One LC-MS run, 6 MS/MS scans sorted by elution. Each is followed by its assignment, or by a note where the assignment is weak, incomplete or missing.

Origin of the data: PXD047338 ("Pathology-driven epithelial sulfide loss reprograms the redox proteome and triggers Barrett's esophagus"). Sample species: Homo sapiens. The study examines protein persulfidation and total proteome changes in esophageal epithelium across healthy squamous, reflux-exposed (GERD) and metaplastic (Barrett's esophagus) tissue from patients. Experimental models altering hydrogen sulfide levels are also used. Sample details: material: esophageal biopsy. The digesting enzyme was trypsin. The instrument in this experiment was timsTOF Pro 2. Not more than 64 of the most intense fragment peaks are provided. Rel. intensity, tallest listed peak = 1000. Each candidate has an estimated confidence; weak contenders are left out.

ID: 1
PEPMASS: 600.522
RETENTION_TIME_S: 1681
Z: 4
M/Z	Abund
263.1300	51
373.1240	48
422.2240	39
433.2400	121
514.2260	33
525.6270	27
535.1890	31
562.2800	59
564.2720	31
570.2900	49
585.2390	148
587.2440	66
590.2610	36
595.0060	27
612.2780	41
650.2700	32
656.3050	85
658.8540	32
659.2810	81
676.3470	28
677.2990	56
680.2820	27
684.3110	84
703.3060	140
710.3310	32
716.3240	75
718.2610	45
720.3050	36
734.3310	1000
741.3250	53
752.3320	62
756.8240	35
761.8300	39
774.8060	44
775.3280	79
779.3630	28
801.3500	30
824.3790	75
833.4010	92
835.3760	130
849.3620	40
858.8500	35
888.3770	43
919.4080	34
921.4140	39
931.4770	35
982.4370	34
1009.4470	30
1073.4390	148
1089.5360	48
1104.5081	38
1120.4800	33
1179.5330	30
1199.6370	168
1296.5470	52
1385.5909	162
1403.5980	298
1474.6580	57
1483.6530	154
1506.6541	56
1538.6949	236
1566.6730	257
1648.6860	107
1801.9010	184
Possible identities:
1. HQGVM(+31.99)VGM(+15.99)GQKDSYVGDEAQSK - 85%
Fragment assignments:
- 433.24: y4
- 562.28: y5
- 585.24: b5
- 650.27: b12-NH3++
- 677.30: y6
- 684.31: b6
- 716.32: y7-H2O
- 734.33: y7
- 741.33: b7
- 775.33: b14-NH3++
- 824.38: b15-H2O++
- 833.40: y8
- 849.36: y16-H2O++
- 888.38: b8
- 919.41: b17++
- 1009.45: b10-CH4SO
- 1073.44: b10
- 1385.59: b13-H2O
- 1403.60: b13
- 1566.67: b14
- 1648.69: b15-NH3

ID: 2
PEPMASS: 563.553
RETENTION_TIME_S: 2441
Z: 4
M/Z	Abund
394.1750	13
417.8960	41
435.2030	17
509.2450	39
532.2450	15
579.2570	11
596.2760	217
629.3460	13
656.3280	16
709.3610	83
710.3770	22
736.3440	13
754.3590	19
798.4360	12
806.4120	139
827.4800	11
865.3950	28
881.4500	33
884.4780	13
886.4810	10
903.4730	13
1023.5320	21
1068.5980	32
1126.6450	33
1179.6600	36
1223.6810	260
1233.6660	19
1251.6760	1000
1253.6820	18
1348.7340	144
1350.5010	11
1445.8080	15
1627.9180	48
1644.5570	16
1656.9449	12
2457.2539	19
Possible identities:
1. KREEAP(+15.99)SLRPAPPPISGGGYR - 20%
2. KREEAPSLRP(+15.99)APPPISGGGYR - 20%
Fragment assignments under the best match:
- 417.90: b11+++
- 509.25: y5
- 579.26: y6-NH3
- 596.28: y6
- 656.33: y19+++
- 709.36: y7
- 806.41: y8
- 903.47: y9
- 1223.68: a11
- 1233.67: b11-H2O
- 1251.68: b11
- 1348.73: b12

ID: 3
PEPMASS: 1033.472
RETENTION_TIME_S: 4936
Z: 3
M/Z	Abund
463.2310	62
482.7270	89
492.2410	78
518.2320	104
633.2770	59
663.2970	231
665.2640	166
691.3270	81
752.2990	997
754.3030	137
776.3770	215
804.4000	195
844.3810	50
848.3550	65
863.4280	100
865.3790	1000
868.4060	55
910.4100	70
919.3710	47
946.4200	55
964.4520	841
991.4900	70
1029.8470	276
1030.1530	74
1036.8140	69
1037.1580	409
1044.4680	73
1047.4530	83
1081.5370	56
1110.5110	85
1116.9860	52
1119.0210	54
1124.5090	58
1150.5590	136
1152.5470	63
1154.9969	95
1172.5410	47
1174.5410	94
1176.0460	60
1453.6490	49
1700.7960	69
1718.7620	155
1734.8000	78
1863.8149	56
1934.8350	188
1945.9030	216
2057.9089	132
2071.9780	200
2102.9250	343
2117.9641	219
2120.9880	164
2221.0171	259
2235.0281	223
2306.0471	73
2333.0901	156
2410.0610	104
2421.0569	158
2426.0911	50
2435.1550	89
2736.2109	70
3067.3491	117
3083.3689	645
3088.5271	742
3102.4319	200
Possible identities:
1. TLYDAELS(+27.99)QMQSHISDTSVVLSM(+15.99)DNNR - 10%
2. TLYDAELSQMQS(+27.99)HISDTSVVLSM(+15.99)DNNR - 10%
3. (+27.99)-TLYDAELSQMQSHISDTSVVLSM(+15.99)DNNR - 10%
4. T(+27.99)LYDAELSQMQSHISDTSVVLSM(+15.99)DNNR - 5%
Fragment assignments under the best match:
- 482.73: y8++
- 518.23: y4
- 665.26: y5
- 752.30: y6
- 848.36: y7-NH3
- 865.38: y7
- 964.45: y8
- 1150.56: y10
- 1453.65: y13
- 2117.96: b19-NH3

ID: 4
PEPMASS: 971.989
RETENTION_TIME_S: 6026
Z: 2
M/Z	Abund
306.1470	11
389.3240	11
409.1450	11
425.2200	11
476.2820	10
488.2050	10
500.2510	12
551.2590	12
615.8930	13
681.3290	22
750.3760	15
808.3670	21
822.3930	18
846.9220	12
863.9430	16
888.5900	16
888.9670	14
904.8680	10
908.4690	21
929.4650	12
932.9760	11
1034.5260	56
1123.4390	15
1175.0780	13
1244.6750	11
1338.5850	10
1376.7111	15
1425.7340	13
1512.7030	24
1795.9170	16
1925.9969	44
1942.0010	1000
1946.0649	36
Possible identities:
1. FASFIDKVQFLEQQNK selected as M+1 - 55%
Fragment assignments:
- 306.15: b3
- 500.25: y4-NH3
- 681.33: b6
- 888.97: y15-H2O++
- 1034.53: y8
- 1244.68: y10-NH3
- 1376.71: y11
- 1425.73: b12
- 1795.92: b15
- 1942.00: precursor

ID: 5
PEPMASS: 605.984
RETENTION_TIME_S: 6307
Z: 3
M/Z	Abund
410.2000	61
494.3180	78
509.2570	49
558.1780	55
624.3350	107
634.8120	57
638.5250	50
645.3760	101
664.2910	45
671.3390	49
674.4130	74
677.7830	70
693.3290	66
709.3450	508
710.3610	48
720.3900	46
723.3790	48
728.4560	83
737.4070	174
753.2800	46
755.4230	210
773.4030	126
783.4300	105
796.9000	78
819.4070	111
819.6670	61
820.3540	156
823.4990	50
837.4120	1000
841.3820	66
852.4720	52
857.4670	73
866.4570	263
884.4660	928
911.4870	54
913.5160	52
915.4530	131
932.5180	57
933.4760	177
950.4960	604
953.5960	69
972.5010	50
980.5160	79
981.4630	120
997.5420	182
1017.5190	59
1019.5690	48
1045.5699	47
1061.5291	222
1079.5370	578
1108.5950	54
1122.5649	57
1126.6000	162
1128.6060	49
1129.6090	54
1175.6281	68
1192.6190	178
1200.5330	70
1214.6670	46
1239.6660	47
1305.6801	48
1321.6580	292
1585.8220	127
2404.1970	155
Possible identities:
1. T(-18.01)LQGLEIELQSQLSM(+15.99)K - 30%
Fragment assignments:
- 410.20: y7-H2O++
- 624.34: b6
- 709.35: y6
- 720.39: b7-NH3
- 737.41: b7
- 819.41: y7-H2O
- 837.41: y7
- 866.46: b8
- 933.48: y8-NH3
- 950.50: y8
- 1061.53: y9-H2O
- 1079.54: y9
- 1192.62: y10
- 1305.68: b12-NH3
- 1321.66: y11

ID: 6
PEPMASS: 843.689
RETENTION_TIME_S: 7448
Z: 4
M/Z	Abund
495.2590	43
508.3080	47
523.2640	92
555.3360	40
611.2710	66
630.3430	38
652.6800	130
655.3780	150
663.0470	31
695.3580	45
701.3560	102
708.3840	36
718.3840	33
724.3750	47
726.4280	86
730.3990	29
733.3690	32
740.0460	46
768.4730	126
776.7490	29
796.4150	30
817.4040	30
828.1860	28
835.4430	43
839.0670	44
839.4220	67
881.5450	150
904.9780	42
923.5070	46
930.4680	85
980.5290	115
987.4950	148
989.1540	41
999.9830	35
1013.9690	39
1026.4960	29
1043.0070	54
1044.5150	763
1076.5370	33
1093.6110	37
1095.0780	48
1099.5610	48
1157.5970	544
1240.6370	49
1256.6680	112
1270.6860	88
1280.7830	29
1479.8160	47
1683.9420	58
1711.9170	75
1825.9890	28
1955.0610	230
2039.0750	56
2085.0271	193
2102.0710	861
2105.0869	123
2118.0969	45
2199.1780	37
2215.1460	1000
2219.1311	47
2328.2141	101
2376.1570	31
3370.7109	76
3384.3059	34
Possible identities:
1. VADKIQLINNM(+31.99)LDKVNEMIIGGGM(+15.99)AFTFLK - 35%
Fragment assignments:
- 508.31: y4
- 655.38: b6
- 701.36: y13++
- 726.43: y6
- 768.47: b7
- 776.75: b20+++
- 839.42: precursor-NH3++++
- 881.55: b8
- 930.47: y8
- 987.50: y9
- 989.15: b27+++
- 1026.50: y10-H2O
- 1043.01: b18-NH3++
- 1044.52: y10
- 1099.56: b19-NH3++
- 1157.60: y11
- 1270.69: y12
- 2085.03: b18-NH3
- 2102.07: b18
- 2215.15: b19
- 2328.21: b20